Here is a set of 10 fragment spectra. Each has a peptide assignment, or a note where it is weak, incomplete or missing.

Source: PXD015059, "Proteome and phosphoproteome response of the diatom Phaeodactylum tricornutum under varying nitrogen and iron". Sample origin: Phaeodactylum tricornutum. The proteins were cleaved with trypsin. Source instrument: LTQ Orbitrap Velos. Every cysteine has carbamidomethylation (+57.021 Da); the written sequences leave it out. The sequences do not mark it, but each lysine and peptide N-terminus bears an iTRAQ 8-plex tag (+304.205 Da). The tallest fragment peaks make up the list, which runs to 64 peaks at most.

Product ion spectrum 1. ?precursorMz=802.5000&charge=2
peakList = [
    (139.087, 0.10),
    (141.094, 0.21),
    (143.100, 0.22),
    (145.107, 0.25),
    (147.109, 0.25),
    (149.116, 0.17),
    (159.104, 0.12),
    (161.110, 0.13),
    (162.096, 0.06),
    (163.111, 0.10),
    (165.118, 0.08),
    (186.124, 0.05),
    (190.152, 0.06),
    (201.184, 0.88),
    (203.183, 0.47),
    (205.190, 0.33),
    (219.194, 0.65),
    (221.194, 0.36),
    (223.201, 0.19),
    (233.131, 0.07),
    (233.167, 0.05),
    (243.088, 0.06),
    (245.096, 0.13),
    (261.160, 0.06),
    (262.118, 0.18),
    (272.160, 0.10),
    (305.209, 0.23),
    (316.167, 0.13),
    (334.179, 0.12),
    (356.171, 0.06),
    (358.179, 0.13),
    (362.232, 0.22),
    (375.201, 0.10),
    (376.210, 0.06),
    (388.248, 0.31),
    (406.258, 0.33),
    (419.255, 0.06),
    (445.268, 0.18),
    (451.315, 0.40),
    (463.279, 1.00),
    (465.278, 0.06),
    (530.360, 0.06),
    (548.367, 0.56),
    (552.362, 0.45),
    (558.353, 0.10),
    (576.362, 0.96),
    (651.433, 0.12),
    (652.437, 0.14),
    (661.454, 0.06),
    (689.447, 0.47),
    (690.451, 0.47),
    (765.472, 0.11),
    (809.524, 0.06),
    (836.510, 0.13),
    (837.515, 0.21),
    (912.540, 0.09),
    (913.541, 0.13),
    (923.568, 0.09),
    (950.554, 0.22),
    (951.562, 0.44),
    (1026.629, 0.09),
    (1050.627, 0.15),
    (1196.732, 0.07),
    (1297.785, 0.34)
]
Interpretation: TGIIFNVTK picked at isotope +3 [0.99]
Measured neutral mass: 1602.985 Da (M+3 peak)
Order not shown by the fragments: none
Assignments: 451.315 (y1) | 552.362 (y2) | 651.433 (y3) | 765.472 (y4) | 912.540 (y5) | 406.258 (b1) | 463.279 (b2) | 576.362 (b3) | 689.447 (b4) | 836.510 (b5) | 950.554 (b6) | 445.268 (b2-H2O) | 558.353 (b3-H2O) | 548.367 (a3) | 661.454 (a4) | 375.201 (internal IFN) | 305.209 (tag ion) | 652.437 (y3 13C) | 690.451 (b4 13C) | 837.515 (b5 13C) | 913.541 (y5 13C) | 951.562 (b6 13C)

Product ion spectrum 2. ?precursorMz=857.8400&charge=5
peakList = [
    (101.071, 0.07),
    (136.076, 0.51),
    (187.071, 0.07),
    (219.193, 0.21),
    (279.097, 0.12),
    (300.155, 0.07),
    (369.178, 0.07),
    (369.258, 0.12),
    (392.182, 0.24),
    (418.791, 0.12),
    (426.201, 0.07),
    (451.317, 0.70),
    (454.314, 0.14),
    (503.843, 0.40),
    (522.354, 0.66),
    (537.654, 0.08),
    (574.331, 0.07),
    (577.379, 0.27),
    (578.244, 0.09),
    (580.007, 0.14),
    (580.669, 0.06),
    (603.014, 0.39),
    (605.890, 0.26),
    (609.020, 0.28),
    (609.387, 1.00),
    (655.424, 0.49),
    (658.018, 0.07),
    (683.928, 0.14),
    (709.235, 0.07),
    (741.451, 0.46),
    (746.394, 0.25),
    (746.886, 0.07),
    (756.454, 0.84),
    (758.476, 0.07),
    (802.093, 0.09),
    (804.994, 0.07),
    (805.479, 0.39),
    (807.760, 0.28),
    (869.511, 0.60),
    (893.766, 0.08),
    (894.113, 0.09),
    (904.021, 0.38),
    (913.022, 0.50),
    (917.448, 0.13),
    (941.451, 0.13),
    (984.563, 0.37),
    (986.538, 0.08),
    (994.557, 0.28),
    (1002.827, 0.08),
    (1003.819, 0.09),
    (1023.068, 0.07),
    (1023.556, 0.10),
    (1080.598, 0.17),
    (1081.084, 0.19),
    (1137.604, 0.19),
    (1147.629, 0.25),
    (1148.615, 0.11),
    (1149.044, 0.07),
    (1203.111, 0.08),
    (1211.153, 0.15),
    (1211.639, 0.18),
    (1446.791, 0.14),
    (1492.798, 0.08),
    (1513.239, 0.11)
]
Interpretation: KVAVFGVGDQQSYGDNFCDAAGELYDLFSAK picked at isotope +1 [0.95]
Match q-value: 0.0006
Measured neutral mass: 4284.164 Da (M+1 peak)
Order not shown by the fragments: D15-N16, C18-A21, G22-L24, D26-L27
Assignments: 451.317 (y1) | 522.354 (y2) | 609.387 (y3) | 756.454 (y4) | 984.563 (y6) | 1147.629 (y7) | 1446.791 (y10) | 1149.044 (y18++) | 369.258 (b1++) | 418.791 (b2++) | 454.314 (b3++) | 503.843 (b4++) | 577.379 (b5++) | 605.890 (b6++) | 655.424 (b7++) | 683.928 (b8++) | 741.451 (b9++) | 805.479 (b10++) | 869.511 (b11++) | 913.022 (b12++) | 994.557 (b13++) | 1023.068 (b14++) | 1137.604 (b16++) | 1211.153 (b17++) | 904.021 (b12-H2O++) | 187.071 (internal DA) | 279.097 (internal YD) | 300.155 (internal GEL) | 392.182 (internal LYD) | 101.071 (Imm-Q) | 136.076 (Imm-Y)

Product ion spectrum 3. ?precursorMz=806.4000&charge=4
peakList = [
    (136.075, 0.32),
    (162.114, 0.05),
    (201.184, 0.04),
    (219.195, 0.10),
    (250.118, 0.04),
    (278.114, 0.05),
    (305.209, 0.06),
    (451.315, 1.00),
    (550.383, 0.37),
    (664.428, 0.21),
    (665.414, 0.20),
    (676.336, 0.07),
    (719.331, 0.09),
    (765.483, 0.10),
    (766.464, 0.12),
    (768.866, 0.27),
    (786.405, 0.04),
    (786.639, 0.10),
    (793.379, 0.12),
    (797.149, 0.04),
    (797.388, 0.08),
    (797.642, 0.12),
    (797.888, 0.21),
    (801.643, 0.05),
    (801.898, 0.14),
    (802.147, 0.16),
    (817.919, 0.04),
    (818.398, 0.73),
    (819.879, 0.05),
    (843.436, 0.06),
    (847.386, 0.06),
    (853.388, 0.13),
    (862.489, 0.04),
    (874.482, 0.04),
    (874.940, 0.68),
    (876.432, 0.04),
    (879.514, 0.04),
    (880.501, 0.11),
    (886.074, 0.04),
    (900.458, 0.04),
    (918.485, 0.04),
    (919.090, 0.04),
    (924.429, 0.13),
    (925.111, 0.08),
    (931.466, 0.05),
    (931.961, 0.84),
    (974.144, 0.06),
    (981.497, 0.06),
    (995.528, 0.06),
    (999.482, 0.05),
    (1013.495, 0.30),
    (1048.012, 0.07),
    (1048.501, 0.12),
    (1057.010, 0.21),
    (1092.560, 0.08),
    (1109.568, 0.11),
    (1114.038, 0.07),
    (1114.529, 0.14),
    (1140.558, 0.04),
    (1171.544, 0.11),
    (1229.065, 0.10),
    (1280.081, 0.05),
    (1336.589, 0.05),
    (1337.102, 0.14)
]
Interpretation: M[Oxidation]NLEENDRDVVINYSNDNTN[Deamidated]VK picked at isotope +1 [0.50]; M[Oxidation]NLEENDRDVVINYSNDN[Deamidated]TNVK picked at isotope +1 [0.40]
Measured neutral mass: 3221.571 Da (M+1 peak)
Assignments (best match): 451.315 (y1) | 550.383 (y2) | 665.414 (y3) | 766.464 (y4) | 880.501 (y5) | 995.528 (y6) | 1109.568 (y7) | 843.436 (y12++) | 719.331 (b9++) | 768.866 (b10++) | 818.398 (b11++) | 874.940 (b12++) | 931.961 (b13++) | 1013.495 (b14++) | 1057.010 (b15++) | 1114.038 (b16++) | 1171.544 (b17++) | 1336.589 (b20++) | 862.489 (y5-H2O) | 1048.012 (b15-H2O++) | 1048.501 (b15-NH3++) | 801.643 (precursor-H2O++++) | 801.898 (precursor-NH3++++) | 250.118 (internal NY-CO) | 278.114 (internal NY) | 136.075 (Imm-Y) | 305.209 (tag ion) | 802.147 (precursor-NH3++++ 13C) | 1337.102 (b20++ 13C)

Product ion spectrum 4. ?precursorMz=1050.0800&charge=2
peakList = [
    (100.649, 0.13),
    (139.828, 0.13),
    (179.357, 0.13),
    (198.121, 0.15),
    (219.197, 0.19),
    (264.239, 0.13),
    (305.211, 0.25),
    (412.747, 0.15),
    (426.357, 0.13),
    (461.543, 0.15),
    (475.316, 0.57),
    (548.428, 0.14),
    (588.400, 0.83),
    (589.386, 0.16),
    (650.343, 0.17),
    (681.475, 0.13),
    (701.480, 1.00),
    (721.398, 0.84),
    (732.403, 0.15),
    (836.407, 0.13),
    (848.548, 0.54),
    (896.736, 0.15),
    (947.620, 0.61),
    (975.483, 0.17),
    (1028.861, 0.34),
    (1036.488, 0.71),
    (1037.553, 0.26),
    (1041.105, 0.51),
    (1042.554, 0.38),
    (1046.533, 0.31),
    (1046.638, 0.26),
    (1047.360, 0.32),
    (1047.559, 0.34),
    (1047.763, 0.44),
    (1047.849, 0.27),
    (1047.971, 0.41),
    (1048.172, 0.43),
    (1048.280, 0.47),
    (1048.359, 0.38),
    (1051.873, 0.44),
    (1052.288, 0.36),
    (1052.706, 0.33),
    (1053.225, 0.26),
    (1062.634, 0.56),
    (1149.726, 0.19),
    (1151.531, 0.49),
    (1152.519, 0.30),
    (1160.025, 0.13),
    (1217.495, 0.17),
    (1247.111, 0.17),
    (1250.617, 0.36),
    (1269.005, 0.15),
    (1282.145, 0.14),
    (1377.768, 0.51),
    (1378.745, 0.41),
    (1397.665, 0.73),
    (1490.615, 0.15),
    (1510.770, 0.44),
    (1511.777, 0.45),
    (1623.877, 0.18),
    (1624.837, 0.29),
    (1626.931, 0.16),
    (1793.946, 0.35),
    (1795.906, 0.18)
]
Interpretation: GLLLFVDEADAFLQSR picked at isotope +1 [0.90]
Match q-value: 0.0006
Measured neutral mass: 2098.145 Da (M+1 peak)
Order not shown by the fragments: G1-L2, E8-D10, A11-R16
Assignments: 721.398 (y6) | 1036.488 (y9) | 1151.531 (y10) | 1250.617 (y11) | 1397.665 (y12) | 1510.770 (y13) | 475.316 (b2) | 588.400 (b3) | 701.480 (b4) | 848.548 (b5) | 947.620 (b6) | 1062.634 (b7) | 1377.768 (b10) | 305.211 (tag ion) | 1511.777 (y13 13C)

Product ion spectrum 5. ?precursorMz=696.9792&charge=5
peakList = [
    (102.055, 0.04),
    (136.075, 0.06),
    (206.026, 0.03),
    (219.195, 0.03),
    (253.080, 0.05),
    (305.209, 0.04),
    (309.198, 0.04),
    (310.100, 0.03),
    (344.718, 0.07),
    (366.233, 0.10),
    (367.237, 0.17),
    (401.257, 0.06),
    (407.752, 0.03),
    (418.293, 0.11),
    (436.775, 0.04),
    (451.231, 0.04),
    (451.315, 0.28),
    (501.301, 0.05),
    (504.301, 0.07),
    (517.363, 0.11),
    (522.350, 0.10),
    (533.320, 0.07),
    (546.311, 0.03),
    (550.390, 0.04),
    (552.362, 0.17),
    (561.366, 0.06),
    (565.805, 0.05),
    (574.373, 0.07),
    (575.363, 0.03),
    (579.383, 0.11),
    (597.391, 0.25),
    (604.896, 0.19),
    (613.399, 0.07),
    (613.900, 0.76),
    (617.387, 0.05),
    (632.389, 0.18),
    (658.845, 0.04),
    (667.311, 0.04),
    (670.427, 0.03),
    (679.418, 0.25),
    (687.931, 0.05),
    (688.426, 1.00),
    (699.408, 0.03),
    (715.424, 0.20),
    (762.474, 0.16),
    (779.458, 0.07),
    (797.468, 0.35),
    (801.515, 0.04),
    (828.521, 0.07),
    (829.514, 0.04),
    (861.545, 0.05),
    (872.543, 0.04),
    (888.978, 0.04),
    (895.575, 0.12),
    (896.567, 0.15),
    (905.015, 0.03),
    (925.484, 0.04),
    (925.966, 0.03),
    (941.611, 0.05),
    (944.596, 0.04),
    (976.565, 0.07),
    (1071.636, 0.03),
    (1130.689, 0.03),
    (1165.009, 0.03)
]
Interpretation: QALAIAEEVSSTFLSGESDAVELLYTK picked at isotope +1 [0.90]
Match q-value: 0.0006
Measured neutral mass: 3479.860 Da (M+1 peak)
Order not shown by the fragments: Q1-A2, E7-L24
Assignments: 451.315 (y1) | 552.362 (y2) | 715.424 (y3) | 504.301 (b2) | 617.387 (b3) | 688.426 (b4) | 801.515 (b5) | 872.543 (b6) | 102.055 (Imm-E) | 136.075 (Imm-Y) | 305.209 (tag ion)

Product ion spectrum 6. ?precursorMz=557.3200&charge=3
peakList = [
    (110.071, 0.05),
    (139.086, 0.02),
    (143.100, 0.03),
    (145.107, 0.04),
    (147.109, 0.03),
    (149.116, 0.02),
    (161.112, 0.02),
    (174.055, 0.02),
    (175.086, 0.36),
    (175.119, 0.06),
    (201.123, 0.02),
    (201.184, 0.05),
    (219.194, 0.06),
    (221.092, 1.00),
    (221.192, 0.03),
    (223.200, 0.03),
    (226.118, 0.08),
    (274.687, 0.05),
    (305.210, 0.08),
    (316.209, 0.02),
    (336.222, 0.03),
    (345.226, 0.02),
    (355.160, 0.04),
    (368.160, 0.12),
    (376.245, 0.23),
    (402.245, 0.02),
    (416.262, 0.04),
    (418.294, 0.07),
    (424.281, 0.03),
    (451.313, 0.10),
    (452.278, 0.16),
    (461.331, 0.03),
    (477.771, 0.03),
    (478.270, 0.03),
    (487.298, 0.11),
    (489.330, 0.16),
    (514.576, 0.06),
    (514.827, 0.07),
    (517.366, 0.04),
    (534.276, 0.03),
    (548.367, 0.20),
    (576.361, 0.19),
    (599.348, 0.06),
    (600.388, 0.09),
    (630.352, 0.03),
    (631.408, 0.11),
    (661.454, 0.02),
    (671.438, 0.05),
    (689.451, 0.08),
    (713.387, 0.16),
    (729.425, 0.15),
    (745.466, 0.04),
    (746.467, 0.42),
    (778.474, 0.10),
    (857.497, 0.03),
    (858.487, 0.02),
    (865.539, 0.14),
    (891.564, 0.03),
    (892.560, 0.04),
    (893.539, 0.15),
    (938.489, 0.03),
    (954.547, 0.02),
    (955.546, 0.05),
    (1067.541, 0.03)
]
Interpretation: FFNPQEIAALGR picked at isotope +3 [0.99]
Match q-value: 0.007
Measured neutral mass: 1668.938 Da (M+3 peak)
Order not shown by the fragments: L10-G11
Assignments: 175.119 (y1) | 345.226 (y3) | 416.262 (y4) | 487.298 (y5) | 600.388 (y6) | 729.425 (y7) | 857.497 (y8) | 954.547 (y9) | 477.771 (y9++) | 452.278 (b1) | 599.348 (b2) | 713.387 (b3) | 938.489 (b5) | 1067.541 (b6) | 424.281 (a1) | 305.210 (tag ion) | 478.270 (y9++ 13C) | 955.546 (y9 13C)

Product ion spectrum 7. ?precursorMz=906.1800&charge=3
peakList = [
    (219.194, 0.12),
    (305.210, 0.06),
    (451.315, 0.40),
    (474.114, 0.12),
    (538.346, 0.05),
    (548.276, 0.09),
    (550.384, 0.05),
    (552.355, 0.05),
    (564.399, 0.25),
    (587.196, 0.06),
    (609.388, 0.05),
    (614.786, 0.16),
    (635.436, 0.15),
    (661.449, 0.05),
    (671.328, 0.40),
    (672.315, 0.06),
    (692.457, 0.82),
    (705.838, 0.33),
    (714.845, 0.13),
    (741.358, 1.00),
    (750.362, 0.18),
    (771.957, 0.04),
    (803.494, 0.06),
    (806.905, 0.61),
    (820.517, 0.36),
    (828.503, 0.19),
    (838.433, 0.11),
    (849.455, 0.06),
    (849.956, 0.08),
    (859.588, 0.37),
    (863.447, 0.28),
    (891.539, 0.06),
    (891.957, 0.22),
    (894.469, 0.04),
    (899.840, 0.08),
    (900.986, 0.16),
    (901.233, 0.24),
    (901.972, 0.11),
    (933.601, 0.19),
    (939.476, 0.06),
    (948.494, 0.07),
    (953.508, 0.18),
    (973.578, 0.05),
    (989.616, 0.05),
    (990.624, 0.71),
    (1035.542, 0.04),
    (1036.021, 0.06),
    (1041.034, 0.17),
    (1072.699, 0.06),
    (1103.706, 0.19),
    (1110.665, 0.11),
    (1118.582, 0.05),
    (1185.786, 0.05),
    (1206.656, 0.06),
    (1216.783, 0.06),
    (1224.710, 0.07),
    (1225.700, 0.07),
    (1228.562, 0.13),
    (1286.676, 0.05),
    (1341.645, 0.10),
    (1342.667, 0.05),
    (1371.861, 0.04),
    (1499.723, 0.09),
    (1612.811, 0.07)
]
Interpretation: M[Oxidation]DSALTSSDISALIGLQGALK picked at isotope +1 [0.99]
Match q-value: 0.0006
Measured neutral mass: 2715.518 Da (M+1 peak)
Order not shown by the fragments: M1-L5, S7-D9, S11-A12
Assignments: 451.315 (y1) | 564.399 (y2) | 635.436 (y3) | 692.457 (y4) | 820.517 (y5) | 933.601 (y6) | 990.624 (y7) | 1103.706 (y8) | 552.355 (y8++) | 1216.783 (y9) | 838.433 (b5) | 939.476 (b6) | 1228.562 (b9) | 1341.645 (b10) | 1499.723 (b12) | 1612.811 (b13) | 803.494 (y5-NH3) | 899.840 (precursor-H2O+++) | 305.210 (tag ion)

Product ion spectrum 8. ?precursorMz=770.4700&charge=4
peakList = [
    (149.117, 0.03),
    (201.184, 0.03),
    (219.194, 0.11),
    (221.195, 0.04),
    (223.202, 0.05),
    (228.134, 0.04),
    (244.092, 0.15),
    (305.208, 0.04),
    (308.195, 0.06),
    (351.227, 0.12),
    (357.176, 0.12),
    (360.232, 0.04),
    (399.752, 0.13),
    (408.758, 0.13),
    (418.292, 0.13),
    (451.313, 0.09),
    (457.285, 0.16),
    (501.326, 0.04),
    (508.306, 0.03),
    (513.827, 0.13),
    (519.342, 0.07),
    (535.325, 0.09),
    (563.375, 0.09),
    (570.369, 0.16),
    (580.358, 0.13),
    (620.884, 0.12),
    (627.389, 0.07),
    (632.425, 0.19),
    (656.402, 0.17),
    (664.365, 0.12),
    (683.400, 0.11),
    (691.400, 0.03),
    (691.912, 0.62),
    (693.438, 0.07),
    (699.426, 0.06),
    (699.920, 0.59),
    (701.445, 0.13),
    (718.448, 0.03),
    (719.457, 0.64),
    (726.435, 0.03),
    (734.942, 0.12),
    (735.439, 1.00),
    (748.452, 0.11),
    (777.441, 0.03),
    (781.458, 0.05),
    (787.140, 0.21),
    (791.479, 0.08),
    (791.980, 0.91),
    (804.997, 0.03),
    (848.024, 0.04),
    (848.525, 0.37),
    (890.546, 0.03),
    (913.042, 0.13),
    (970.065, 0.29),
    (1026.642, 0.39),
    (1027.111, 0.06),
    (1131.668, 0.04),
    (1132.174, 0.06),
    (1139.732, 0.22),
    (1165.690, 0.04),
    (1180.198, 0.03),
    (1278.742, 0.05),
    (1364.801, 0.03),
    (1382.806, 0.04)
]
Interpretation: LTISPPLLNELIASADKLEK picked at isotope +1 [0.99]
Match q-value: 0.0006
Measured neutral mass: 3077.851 Da (M+1 peak)
Order not shown by the fragments: P6-L7
Assignments: 451.313 (y1) | 580.358 (y2) | 693.438 (y3) | 563.375 (y4++) | 620.884 (y5++) | 656.402 (y6++) | 699.920 (y7++) | 735.439 (y8++) | 791.980 (y9++) | 848.525 (y10++) | 913.042 (y11++) | 970.065 (y12++) | 1131.668 (y15++) | 1180.198 (y16++) | 787.140 (y16+++) | 418.292 (b1) | 519.342 (b2) | 632.425 (b3) | 719.457 (b4) | 1026.642 (b7) | 1139.732 (b8) | 1382.806 (b10) | 691.400 (y7-NH3++) | 726.435 (y8-H2O++) | 501.326 (b2-H2O) | 701.445 (b4-H2O) | 1364.801 (b10-H2O) | 228.134 (internal LN) | 244.092 (internal NE) | 308.195 (internal PPL) | 357.176 (internal LNE) | 664.365 (internal PPLLNE) | 305.208 (tag ion) | 1132.174 (y15++ 13C)

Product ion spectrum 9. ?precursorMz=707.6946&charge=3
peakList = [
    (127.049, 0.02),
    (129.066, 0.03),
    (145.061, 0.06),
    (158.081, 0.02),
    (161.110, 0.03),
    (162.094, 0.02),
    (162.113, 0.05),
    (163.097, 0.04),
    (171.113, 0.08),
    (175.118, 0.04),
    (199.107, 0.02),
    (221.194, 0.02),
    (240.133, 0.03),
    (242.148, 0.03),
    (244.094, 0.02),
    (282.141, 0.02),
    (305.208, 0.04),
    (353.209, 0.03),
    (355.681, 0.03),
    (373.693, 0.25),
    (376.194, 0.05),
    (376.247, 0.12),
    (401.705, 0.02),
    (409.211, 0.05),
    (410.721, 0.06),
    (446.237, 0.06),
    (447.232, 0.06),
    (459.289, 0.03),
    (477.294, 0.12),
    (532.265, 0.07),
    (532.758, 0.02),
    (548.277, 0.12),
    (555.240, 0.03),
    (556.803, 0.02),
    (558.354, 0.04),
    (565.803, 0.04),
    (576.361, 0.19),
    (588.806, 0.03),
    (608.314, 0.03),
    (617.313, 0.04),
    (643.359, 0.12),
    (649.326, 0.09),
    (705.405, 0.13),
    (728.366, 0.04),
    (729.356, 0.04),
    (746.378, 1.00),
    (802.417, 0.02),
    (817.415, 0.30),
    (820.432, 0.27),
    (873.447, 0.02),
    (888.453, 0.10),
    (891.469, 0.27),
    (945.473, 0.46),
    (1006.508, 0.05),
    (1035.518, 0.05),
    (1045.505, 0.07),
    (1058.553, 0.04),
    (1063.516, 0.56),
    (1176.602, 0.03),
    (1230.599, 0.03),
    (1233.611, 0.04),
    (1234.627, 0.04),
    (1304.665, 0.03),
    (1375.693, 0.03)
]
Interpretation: ATVEDAN[Deamidated]GLGAAPTTASGGR [0.99]
Precursor mass error: -1.5 ppm
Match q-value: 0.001
Measured neutral mass: 2120.062 Da
Order not shown by the fragments: S17-G19
Assignments: 175.118 (y1) | 376.194 (y4) | 447.232 (y5) | 548.277 (y6) | 649.326 (y7) | 746.378 (y8) | 373.693 (y8++) | 817.415 (y9) | 409.211 (y9++) | 888.453 (y10) | 945.473 (y11) | 1058.553 (y12) | 1230.599 (y14) | 376.247 (b1) | 477.294 (b2) | 576.361 (b3) | 705.405 (b4) | 820.432 (b5) | 891.469 (b6) | 1006.508 (b7) | 1063.516 (b8) | 1176.602 (b9) | 1233.611 (b10) | 1304.665 (b11) | 1375.693 (b12) | 728.366 (y8-H2O) | 729.356 (y8-NH3) | 459.289 (b2-H2O) | 558.354 (b3-H2O) | 802.417 (b5-H2O) | 873.447 (b6-H2O) | 1045.505 (b8-H2O) | 1035.518 (a8) | 127.049 (internal SG-H2O) | 129.066 (internal GA) | 145.061 (internal SG) | 171.113 (internal GL) | 199.107 (internal PT) | 240.133 (internal AAP) | 242.148 (internal LGA) | 244.094 (internal AN[Deamidated]G)

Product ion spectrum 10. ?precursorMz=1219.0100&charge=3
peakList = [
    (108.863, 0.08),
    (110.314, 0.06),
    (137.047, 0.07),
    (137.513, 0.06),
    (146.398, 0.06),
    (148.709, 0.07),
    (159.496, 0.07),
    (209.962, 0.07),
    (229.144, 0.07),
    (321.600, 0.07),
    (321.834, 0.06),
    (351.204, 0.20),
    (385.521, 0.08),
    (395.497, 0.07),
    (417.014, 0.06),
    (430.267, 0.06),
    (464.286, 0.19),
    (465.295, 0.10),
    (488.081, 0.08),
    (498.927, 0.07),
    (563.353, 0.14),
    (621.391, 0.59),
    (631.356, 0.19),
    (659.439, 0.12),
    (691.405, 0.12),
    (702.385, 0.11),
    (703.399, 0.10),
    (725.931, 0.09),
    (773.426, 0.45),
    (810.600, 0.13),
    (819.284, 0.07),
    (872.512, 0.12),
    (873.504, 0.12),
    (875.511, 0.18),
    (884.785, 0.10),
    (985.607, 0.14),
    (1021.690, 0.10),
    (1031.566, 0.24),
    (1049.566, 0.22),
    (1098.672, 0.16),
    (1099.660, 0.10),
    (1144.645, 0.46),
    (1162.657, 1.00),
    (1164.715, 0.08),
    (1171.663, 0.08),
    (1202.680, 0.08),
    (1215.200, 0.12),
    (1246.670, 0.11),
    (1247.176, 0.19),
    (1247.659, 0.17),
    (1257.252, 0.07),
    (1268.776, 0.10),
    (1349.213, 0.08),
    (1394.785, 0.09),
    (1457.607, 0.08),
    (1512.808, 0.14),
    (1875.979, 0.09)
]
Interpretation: GVVVTDSSIPP[Oxidation]GVIVQAAMDEGLLLVAAGSNVVR picked at isotope +1 [0.45]; GVVVTDSSIPPGVIVQAAM[Oxidation]DEGLLLVAAGSNVVR picked at isotope +1 [0.40]
Measured neutral mass: 3654.008 Da (M+1 peak)
Assignments (best match): 631.356 (y6) | 702.385 (y7) | 773.426 (y8) | 872.512 (y9) | 1098.672 (y11) | 1268.776 (y13) | 1512.808 (y15) | 1246.670 (y25++) | 659.439 (b4) | 875.511 (b6) | 1049.566 (b8) | 1162.657 (b9) | 1031.566 (b8-H2O) | 1144.645 (b9-H2O) | 1247.176 (y25++ 13C)